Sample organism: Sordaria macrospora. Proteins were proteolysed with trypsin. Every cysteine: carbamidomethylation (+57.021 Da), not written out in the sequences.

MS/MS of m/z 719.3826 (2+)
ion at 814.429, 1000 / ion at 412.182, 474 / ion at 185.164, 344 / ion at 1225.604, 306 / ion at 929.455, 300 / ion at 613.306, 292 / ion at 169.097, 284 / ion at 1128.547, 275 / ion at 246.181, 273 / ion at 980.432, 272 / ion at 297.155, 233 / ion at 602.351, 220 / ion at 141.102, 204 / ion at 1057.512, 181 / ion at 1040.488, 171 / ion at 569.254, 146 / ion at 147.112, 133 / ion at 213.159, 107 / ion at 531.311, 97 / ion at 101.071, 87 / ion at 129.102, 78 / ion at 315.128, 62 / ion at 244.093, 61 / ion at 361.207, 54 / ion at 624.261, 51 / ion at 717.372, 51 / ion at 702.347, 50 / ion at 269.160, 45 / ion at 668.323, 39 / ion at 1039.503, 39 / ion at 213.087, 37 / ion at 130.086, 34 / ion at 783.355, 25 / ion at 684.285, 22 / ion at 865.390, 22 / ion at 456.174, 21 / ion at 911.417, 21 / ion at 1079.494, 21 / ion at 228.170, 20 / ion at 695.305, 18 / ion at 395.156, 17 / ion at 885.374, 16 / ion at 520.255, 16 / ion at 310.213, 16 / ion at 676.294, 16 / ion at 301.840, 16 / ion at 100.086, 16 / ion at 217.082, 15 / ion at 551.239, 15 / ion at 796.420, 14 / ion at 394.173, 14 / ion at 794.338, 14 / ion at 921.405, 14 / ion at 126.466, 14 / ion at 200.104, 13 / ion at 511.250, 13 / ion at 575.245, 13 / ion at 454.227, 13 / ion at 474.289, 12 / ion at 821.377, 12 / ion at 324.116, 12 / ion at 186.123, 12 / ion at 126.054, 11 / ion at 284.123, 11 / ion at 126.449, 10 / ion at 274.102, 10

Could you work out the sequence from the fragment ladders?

A neutral mass of 1436.751 Da follows from the precursor at m/z 719.3826 with charge 2+.

The y ladder begins at 19.018 (water plus a proton) and is read from the C-terminus:
y1 147.112: +128.094 = K
y2 246.181: +99.069 = V
y3 361.207: +115.026 = D
y4 474.289: +113.082 = L/I
y5 531.311: +57.022 = G
y6 602.351: +71.040 = A
y7 717.372: +115.021 = D
y8 814.429: +97.057 = P
y9 929.455: +115.026 = D
y10 1057.512: +128.057 = Q
y11 1128.547: +71.035 = A
y12 1225.604: +97.057 = P
From the last y ion to the whole peptide (MH+): 212.15 = a gap consistent with L/I + V

From a start of one proton (1.007), the b ions read from the N-terminal end:
b2 213.159: +212.152 = a gap consistent with L/I + V
b3 310.213: +97.054 = P

Result: [212.152 Da]PAQDPDAGLDVK, incomplete where a mass is shown. Read L as L or I.

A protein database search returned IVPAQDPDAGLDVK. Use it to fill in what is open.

IV weighs 212.152, for the gap of 212.152.
Calculated mass 1436.751 Da; observed 1436.751 Da.

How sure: 99%
Interpreted peaks:
101.071	imm(Q)
129.102	y1-H2O
130.086	y1-NH3
141.102	int PA-CO
147.112	y1
169.097	int PA
185.164	a2
200.104	int AQ
213.087	int DP
213.159	b2
228.170	y2-H2O
244.093	int QD
246.181	y2
284.123	int PDA
297.155	int PAQ
310.213	b3
315.128	int AQD
361.207	y3
412.182	int PAQD
454.227	int PDAGL
456.174	int QDPD
474.289	y4
520.255	y10-H2O++
531.311	y5
569.254	int PDAGLD
602.351	y6
613.306	y12++
624.261	int PAQDPD
717.372	y7
796.420	y8-H2O
814.429	y8
929.455	y9
1039.503	y10-H2O
1040.488	y10-NH3
1057.512	y10
1128.547	y11
1225.604	y12